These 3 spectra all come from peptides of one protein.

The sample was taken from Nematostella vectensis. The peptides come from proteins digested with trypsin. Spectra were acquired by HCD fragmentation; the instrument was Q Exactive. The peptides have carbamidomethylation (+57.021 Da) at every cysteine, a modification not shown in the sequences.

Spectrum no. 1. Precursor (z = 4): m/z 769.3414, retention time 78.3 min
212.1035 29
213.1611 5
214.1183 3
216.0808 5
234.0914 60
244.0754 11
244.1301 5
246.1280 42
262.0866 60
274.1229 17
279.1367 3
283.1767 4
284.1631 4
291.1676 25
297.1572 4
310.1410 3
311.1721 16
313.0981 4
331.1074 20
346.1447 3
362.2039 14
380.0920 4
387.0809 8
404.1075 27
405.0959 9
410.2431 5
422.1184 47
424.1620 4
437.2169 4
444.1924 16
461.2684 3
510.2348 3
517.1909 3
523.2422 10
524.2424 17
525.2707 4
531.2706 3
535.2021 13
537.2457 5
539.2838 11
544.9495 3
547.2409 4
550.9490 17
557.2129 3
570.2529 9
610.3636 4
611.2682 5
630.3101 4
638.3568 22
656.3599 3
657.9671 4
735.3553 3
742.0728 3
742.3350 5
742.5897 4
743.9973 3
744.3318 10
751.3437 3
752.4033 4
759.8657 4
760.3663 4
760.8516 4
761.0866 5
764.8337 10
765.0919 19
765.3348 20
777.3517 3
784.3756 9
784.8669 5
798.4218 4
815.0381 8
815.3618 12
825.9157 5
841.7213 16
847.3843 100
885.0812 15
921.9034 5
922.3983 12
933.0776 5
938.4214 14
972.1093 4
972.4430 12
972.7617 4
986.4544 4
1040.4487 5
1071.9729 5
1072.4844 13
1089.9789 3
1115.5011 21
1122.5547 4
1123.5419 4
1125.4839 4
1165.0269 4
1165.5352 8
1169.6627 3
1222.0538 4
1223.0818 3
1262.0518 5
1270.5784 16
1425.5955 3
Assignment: CTCLPNVSGDKCDTCRPEYWNVASGK
Probability correct: 0.99
Not ruled out: none in contention
Identified fragments:
212.1035 internal PN
214.1183 internal NV
234.0914 a2
244.0754 b2-H2O
244.1301 internal DK
246.1280 internal CL-CO
262.0866 b2
274.1229 internal CL
291.1676 y3
311.1721 internal PNV
362.2039 y4
404.1075 b3-H2O
422.1184 b3
461.2684 y5
517.1909 b4-H2O
535.2021 b4
570.2529 internal PNVSGD
743.9973 y19+++
764.8337 precursor-H2O++++
765.0919 precursor-NH3++++
784.3756 y13++
815.0381 y21+++
847.3843 y22+++
885.0812 y23+++
921.9034 y15++
938.4214 y24+++
972.1093 y25+++
972.4430 y25+++ iso1
1071.9729 y18++
1115.5011 y19++
1165.0269 y20++
1165.5352 y20++ iso1
1222.0538 y21++
1262.0518 y22-NH3++
1270.5784 y22++

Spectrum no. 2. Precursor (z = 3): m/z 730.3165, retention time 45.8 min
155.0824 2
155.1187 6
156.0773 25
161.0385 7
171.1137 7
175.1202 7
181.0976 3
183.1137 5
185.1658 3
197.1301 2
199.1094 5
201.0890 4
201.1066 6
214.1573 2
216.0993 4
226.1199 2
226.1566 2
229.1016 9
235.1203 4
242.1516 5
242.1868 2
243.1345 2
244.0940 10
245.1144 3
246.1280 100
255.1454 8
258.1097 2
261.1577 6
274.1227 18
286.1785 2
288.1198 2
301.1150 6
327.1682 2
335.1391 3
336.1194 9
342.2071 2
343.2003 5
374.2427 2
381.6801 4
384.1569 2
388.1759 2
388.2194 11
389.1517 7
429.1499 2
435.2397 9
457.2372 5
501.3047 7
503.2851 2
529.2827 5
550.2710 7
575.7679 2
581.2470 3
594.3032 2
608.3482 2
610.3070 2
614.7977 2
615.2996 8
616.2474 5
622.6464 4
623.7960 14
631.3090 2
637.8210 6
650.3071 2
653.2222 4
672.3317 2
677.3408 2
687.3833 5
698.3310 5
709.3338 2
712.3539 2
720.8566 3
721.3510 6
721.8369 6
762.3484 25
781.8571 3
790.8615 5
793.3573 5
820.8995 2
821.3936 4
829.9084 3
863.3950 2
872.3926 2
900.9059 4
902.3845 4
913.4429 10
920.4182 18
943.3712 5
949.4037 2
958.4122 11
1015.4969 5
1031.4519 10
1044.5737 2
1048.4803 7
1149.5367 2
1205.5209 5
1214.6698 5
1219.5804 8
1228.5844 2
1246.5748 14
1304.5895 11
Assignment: CIDGYYGNPTQGTPDDCKK
Probability correct: 0.99
Not ruled out: none in contention
Identified fragments:
171.1137 internal PT-CO
181.0976 internal PT-H2O
199.1094 internal PT
246.1280 a2
274.1227 b2
327.1682 internal PTQ
335.1391 internal YGN
336.1194 internal DGY
381.6801 y6++
384.1569 internal GYY
389.1517 b3
435.2397 y3
550.2710 y4
614.7977 y11-H2O++
616.2474 internal PDDCK
623.7960 y11++
709.3338 y13++
762.3484 y6
781.8571 y14-H2O++
790.8615 y14++
863.3950 y7
872.3926 y15++
900.9059 y16++
920.4182 y8
943.3712 b8
949.4037 y17-H2O++
958.4122 y17++
1031.4519 y9-NH3
1048.4803 y9
1149.5367 y10
1228.5844 y11-H2O
1246.5748 y11

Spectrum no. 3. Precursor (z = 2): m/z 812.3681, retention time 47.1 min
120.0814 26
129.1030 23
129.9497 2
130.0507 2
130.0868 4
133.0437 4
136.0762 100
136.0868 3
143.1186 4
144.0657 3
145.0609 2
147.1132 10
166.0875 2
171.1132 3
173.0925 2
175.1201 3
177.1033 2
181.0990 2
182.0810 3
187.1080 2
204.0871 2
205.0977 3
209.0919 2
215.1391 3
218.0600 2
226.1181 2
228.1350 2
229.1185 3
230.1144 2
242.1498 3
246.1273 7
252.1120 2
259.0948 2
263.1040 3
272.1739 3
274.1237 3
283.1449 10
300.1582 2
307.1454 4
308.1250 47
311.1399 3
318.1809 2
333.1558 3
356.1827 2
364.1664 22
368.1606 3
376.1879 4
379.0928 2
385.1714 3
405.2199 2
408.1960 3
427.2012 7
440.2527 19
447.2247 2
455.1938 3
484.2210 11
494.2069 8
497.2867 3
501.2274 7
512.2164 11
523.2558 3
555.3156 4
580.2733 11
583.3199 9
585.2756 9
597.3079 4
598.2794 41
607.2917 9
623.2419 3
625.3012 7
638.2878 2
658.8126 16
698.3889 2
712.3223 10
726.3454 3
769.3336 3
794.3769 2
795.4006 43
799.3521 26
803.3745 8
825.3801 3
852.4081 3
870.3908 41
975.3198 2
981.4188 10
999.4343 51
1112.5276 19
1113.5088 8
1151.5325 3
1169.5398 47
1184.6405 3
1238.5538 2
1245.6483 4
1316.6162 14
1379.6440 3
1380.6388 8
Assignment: SGYFGLEASNPHGCK
Probability correct: 0.99
Not ruled out: none in contention
Identified fragments:
120.0814 Imm-F
129.1030 y1-H2O
130.0868 y1-NH3
133.0437 Imm-C(cam)
136.0762 Imm-Y
143.1186 internal GL-CO
145.0609 b2
147.1132 y1
171.1132 internal GL
177.1033 internal FG-CO
205.0977 internal FG
218.0600 internal GC
283.1449 internal YF-CO
300.1582 internal GLE
307.1454 y2
308.1250 b3
311.1399 internal YF
318.1809 internal FGL
364.1664 y3
368.1606 internal GYF
427.2012 a4
447.2247 internal FGLE
455.1938 b4
484.2210 a5
494.2069 b5-H2O
501.2274 y4
512.2164 b5
585.2756 y11++
597.3079 a6
598.2794 y5
607.2917 b6-H2O
625.3012 b6
658.8126 y12++
712.3223 y6
799.3521 y7
825.3801 b8
870.3908 y8
981.4188 y9-H2O
999.4343 y9
1112.5276 y10
1151.5325 y11-H2O
1169.5398 y11
1316.6162 y12

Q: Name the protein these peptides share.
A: Laminin subunit gamma-1 (NEMVEDRAFT_v1g119462, A7SIF3).